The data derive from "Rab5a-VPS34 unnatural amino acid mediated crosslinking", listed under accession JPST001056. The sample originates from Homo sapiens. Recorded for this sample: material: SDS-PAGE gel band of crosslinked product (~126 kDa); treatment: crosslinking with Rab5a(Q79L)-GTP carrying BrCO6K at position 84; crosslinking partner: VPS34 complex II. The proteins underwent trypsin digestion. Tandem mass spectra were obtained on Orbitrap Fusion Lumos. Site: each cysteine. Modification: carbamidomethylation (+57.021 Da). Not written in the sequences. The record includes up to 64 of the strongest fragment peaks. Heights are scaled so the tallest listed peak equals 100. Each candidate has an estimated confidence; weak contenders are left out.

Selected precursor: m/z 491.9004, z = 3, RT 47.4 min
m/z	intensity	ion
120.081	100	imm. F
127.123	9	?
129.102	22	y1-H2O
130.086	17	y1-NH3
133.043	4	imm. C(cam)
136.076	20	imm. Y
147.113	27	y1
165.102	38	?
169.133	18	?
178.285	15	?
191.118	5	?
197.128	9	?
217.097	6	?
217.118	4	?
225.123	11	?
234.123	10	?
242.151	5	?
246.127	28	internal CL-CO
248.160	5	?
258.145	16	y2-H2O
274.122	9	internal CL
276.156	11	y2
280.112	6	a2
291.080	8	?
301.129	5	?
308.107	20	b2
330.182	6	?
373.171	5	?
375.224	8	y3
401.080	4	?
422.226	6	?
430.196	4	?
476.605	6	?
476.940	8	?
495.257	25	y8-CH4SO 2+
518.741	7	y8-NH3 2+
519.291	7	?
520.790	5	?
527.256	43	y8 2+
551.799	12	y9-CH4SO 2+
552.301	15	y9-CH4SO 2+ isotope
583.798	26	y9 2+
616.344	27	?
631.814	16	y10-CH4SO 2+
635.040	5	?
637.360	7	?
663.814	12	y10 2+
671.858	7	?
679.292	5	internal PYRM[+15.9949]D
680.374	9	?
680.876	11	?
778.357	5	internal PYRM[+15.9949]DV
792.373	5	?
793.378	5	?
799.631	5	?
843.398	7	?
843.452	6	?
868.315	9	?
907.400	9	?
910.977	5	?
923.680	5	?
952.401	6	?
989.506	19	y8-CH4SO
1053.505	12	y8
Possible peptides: {"FCLPYRM[+15.9949]DVEK": 0.99}
PTMs: oxidation on M7 | Calculated monoisotopic mass: 1472.6792 Da | Mass error: +0.1 ppm | Bond coverage: 6 of 10 | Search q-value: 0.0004 | Protein: Beclin-1 (BECN1, Q14457) | Residues: 390-400 | Measured neutral mass: 1472.679 Da | Residues whose order the peaks leave open: P4-D8